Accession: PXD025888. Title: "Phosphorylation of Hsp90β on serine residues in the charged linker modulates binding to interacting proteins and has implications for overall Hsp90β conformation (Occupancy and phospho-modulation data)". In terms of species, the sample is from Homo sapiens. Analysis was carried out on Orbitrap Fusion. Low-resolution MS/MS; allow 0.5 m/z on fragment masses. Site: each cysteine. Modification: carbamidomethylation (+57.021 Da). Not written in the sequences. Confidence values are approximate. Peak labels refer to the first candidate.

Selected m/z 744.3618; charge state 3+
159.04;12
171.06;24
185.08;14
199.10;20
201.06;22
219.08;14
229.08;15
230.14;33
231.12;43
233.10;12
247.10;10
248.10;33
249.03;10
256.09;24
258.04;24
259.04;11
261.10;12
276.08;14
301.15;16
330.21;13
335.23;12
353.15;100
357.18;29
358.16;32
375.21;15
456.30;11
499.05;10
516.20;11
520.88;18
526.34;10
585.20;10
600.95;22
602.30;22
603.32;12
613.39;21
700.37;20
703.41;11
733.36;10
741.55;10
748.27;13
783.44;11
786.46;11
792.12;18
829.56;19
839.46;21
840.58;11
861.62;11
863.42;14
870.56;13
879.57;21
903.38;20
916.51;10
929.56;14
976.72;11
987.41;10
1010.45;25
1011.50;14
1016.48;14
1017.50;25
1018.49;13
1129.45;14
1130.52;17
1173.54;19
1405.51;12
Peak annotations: 248.10 = a2 | 256.09 = y2 | 258.04 = b2-18 | 276.08 = b2 | 353.15 = y3 | 357.18 = b3-18 | 358.16 = b3-17 | 375.21 = b3 | 456.30 = b4-18 | 516.20 = y4 | 520.88 = b9-18(2+) | 602.30 = b10-18(2+) | 613.39 = y5 | 700.37 = y6 | 733.36 = b6-17 | 741.55 = y12(2+) | 863.42 = y7 | 879.57 = y14(2+) | 903.38 = b8-18 | 1010.45 = y8 | 1011.50 = y8 isotope | 1173.54 = y9
Match: QFVVFEGNHYFYSPYPTK(+8)
Confidence: 0.99
Mods: a heavy SILAC label on K18 | Monoisotopic mass: 2230.0615 Da | Error: +0.9 ppm | Protein's organism: Homo sapiens | Measured neutral mass: 2230.064 Da | Residues whose order the peaks leave open: Q1-F2, F5-E6, G7-H9, T17-K18